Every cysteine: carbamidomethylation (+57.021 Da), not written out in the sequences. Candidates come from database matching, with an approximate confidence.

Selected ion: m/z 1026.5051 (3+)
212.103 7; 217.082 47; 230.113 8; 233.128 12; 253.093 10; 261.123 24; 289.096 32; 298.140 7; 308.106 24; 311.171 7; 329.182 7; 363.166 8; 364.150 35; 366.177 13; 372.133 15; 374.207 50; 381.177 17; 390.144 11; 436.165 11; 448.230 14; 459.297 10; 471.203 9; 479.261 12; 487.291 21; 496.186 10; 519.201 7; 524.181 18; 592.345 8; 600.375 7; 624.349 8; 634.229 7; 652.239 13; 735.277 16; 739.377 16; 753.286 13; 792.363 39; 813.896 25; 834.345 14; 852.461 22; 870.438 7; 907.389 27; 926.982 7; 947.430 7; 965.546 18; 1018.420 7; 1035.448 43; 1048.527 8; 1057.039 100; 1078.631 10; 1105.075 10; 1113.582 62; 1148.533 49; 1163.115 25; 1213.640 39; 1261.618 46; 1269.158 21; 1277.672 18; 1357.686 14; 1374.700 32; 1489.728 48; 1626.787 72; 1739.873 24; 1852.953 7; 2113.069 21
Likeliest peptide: TDFCQTVLPYLIHDILLQDTNESWR (0.99)
Modified residues: only the fixed ones; Molecular formula: C138H209N35O43S; Intensity explained: 91%; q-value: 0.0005; Source protein: Serine-protein kinase ATM (ATM, Q13315); Organism: Homo sapiens; Precursor neutral mass: 3076.493 Da; Stretches of unproven order: T1-D2, P9-Y10, T20-E22, S23-R25
Fragment assignments: 212.103 [int. QT-H2O], 217.082 [b2+], 230.113 [int. QT], 233.128 [int. PY-CO], 253.093 [int. HD], 261.123 [int. PY], 289.096 [int. CQ], 308.106 [int. FC], 311.171 [int. QTV-H2O], 329.182 [int. QTV], 364.150 [b3+], 366.177 [int. IHD], 372.133 [int. CQT-H2O], 374.207 [int. LPY], 390.144 [int. CQT], 436.165 [int. FCQ], 448.230 [y3+], 479.261 [int. LIHD], 487.291 [int. LPYL], 496.186 [a4+], 524.181 [b4+], 624.349 [int. PYLIH], 634.229 [b5-H2O+], 652.239 [b5+], 735.277 [b6-H2O+], 739.377 [int. PYLIHD], 753.286 [b6+], 792.363 [y6+], 813.896 [y13++], 834.345 [b7-H2O+], 870.438 [y14++], 907.389 [y7+], 926.982 [y15++], 947.430 [b8-H2O+], 1018.420 [y8-NH3+], 1035.448 [y8+], 1048.527 [y17-NH3++], 1057.039 [y17++], 1105.075 [y18-NH3++], 1113.582 [y18++], 1148.533 [y9+], 1163.115 [y19++], 1213.640 [y20++], 1261.618 [y10+], 1269.158 [y21-NH3++], 1277.672 [y21++], 1357.686 [y22++], 1374.700 [y11+], 1489.728 [y12+], 1626.787 [y13+], 1739.873 [y14+], 1852.953 [y15+], 2113.069 [y17+]

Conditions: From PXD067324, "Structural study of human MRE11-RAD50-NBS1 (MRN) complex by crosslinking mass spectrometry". Species of origin: Homo sapiens. MRN (Expi293F) with 80 bp dsDNA, ATP and ATM crosslinked with BS3, SDS-PAGE, in-gel trypsin digestion, C18 StageTips; EASY-nLC 1200 55 cm C18 column, Orbitrap Exploris 480 DDA top10, stepped HCD; xiSEARCH crosslink search. Experimental condition: material: purified recombinant MRN complex with ATM and DNA; strain: Expi293F (expression host); treatment: BS3 crosslinking with 80 bp dsDNA, ATP and ATM; extract: in-gel trypsin digest. The proteins underwent trypsin digestion. MS used: Orbitrap Exploris 480. Fragment m/z values are singly charged equivalents where a charge could be assigned, and as recorded otherwise.